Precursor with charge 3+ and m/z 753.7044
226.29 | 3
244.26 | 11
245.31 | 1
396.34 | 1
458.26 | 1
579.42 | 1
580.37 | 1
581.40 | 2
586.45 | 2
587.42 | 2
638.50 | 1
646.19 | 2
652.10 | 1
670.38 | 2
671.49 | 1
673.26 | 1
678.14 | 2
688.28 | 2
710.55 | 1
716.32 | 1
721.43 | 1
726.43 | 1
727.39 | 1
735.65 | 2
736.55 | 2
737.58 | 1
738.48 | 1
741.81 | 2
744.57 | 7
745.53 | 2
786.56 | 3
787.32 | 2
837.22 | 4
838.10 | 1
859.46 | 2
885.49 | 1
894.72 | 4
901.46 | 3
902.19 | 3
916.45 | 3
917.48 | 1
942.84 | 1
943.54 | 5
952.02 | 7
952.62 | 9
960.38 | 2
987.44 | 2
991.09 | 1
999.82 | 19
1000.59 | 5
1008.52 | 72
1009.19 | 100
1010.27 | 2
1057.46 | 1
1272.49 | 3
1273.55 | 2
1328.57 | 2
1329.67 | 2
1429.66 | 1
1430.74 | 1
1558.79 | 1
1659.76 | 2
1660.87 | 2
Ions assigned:
916.45  y9
786.56  y16 2+
901.46  y18 2+
952.02  y19 2+
688.28  b6
1272.49  b12
1008.52  b20 2+
670.38  b6-H2O
244.26  y2 or y4 2+
999.82  b20-H2O 2+ or b20-NH3 2+
671.49  b6-H2O iso1
917.48  y9 iso1
1273.55  b12 iso1
Candidate sequences:
1. [Acetyl]-ADKTETPSALTDAGGTDVKDPK [99%]
Modified residues: acetylation on the N-terminus; Mass error: -0.0 ppm; Matched intensity: 39%; Backbone bonds with an ion: 6 of 21; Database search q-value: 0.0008; Residues whose order the peaks leave open: A1-K3, E5-T6, P7-D12, G14-D20, P21-K22

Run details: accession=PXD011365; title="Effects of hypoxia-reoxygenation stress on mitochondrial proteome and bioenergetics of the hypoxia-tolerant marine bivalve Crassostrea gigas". The specimen is from Magallana gigas. Sample details: material: gill mitochondria. Digestion of the proteins employed trypsin. Spectra were acquired by CID fragmentation. Fragments were measured at unit resolution, so match them within 0.5 m/z.